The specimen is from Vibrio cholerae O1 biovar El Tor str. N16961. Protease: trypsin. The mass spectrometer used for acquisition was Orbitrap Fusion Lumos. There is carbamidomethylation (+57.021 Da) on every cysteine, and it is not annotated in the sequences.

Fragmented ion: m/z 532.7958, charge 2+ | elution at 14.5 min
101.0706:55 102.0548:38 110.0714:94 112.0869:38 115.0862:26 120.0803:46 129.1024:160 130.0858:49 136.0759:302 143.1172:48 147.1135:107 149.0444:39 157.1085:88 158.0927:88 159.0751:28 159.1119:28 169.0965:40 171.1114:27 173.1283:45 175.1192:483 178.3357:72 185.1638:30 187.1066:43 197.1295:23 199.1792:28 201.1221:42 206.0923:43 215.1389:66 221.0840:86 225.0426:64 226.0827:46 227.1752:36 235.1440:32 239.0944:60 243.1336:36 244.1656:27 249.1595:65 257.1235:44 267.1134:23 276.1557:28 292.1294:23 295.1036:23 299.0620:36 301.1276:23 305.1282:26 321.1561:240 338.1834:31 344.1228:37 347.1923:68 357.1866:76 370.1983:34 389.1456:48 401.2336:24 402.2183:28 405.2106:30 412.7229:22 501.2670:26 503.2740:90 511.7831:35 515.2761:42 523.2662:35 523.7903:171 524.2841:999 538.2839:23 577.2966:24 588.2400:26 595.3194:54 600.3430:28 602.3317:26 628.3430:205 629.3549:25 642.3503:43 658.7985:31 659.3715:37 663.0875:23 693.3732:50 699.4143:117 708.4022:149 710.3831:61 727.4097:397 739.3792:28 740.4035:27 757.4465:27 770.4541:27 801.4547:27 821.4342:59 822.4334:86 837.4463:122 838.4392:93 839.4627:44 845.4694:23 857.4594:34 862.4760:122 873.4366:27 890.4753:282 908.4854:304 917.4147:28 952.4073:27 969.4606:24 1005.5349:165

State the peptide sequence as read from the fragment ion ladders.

Neutral precursor mass: 1063.577 Da, from m/z 532.7958 at charge 2+.

Start at 19.018 (water plus a proton) and follow the y series from the C-terminus:
y1 175.1192: +156.1014 = R
y2 338.1834: +163.0642 = Y
y(n) 595.3194: +257.1360 = a gap, perhaps A + W, or E + K, or R + T
y(n) 708.4022: +113.0828 = L/I
y(n) 837.4463: +129.0441 = E
y(n) 908.4854: +71.0391 = A
How far from the last y ion to MH+? 156.10 = R

b series, reading in from the N-terminus, initial value a proton (1.007):
b(n) 357.1866: +356.1793 = a gap, left open
b(n) 628.3430: +271.1564 = a gap, left open
b(n) 727.4097: +99.0667 = V
b(n) 890.4753: +163.0656 = Y
From the end of the b ladder to the whole peptide (MH+, less water): 156.10 = R

Across the two ladders, b 628.3430 to the complement of y 595.3194: 158.07 = a gap, perhaps A + S, or G + T

Putting the steps together: RAEL(158.07 Da)VYR. This is not a full sequence. Read L as L or I.

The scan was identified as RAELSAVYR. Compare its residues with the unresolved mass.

SA accounts for the 158.07 gap (calc. 158.069).
Calculated mass 1063.577 Da; observed 1063.577 Da.

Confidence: 0.99
Assignments:
* 524.2841 = p-NH3(2+)
* 175.1192 = y1
* 727.4097 = b7
* 908.4854 = y8
* 136.0759 = Imm-Y
* 890.4753 = b8
* 321.1561 = y2-NH3
* 628.3430 = b6
* 523.7903 = p-H2O(2+)
* 708.4022 = y6
* 837.4463 = y7
* 862.4760 = a8
* 699.4143 = a7
* 158.0927 = y1-NH3
* 157.1085 = y1-H2O
* 357.1866 = b3
* 215.1389 = int EL-CO
* 710.3831 = b7-NH3
* 595.3194 = y5
* 143.1172 = int AV-CO
* 173.1283 = int LS-CO
* 201.1221 = int LS
* 112.0869 = Imm-R-NH3
* 102.0548 = Imm-E
* 243.1336 = int EL
* 338.1834 = y2
* 159.0751 = int SA
* 600.3430 = a6
* 171.1114 = int AV